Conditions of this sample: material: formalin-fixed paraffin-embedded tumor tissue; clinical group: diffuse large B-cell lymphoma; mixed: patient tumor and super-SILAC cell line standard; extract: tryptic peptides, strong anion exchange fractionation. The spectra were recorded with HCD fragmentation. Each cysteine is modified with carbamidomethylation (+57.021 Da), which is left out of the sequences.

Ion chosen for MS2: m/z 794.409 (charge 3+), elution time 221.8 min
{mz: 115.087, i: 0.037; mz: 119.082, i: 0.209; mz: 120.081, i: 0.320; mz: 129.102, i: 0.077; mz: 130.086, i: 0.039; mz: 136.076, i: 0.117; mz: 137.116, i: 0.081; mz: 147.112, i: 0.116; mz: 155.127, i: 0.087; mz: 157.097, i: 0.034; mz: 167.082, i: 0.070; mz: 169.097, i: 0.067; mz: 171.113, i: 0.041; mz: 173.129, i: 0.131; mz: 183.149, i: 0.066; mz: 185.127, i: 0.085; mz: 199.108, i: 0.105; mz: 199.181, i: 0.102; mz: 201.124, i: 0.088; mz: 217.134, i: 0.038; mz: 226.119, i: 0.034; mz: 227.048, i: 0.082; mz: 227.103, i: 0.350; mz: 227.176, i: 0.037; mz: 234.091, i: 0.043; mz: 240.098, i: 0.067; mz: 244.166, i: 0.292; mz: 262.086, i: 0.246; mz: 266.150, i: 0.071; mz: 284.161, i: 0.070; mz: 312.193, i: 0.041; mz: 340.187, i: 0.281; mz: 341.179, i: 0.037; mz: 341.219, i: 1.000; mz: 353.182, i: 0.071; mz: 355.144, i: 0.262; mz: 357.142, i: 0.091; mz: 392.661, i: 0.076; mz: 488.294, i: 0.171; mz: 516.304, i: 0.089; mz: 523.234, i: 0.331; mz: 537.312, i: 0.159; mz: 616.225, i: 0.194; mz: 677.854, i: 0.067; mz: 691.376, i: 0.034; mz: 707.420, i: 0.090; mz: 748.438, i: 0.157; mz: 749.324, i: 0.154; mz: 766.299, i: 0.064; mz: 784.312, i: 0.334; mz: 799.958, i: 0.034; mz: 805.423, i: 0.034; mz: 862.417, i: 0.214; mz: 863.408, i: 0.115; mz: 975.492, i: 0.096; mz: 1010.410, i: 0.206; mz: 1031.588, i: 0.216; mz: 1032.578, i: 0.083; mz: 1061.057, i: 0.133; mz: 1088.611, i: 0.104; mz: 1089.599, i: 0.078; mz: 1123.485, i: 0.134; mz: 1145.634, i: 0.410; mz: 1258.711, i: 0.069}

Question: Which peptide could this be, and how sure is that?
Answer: TCPPCPAPELLGGPSVFLFPPK
Estimated confidence: 0.99
Competing matches: none in contention

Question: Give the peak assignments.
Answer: [(120.081, "immonium F"), (129.102, "y1-H2O"), (130.086, "y1-NH3"), (147.112, "y1"), (169.097, "int(PA)"), (171.113, "y3++"), (199.108, "int(PE-CO)"), (199.181, "int(LL-CO)"), (227.103, "int(PE)"), (227.176, "int(LL)"), (234.091, "a2"), (244.166, "y2"), (262.086, "b2"), (266.150, "int(PAP)"), (284.161, "int(PSV)"), (340.187, "int(PEL)"), (341.179, "int(GPSV)"), (341.219, "y3"), (355.144, "int(CPP)"), (488.294, "y4"), (516.304, "y9++"), (523.234, "int(PPCPA)"), (616.225, "b5"), (748.438, "y6"), (766.299, "b7-H2O"), (784.312, "b7"), (1010.410, "b9"), (1031.588, "y9"), (1088.611, "y10"), (1123.485, "b10"), (1145.634, "y11"), (1258.711, "y12")]

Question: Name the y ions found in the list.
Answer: y1, y2, y3, y4, y6, y9, y10, y11 and y12.

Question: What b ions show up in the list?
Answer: b2, b5, b7, b9 and b10.

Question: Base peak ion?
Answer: At m/z 341.219: y3, corresponding to the last 3 residues (PPK), charge 1+.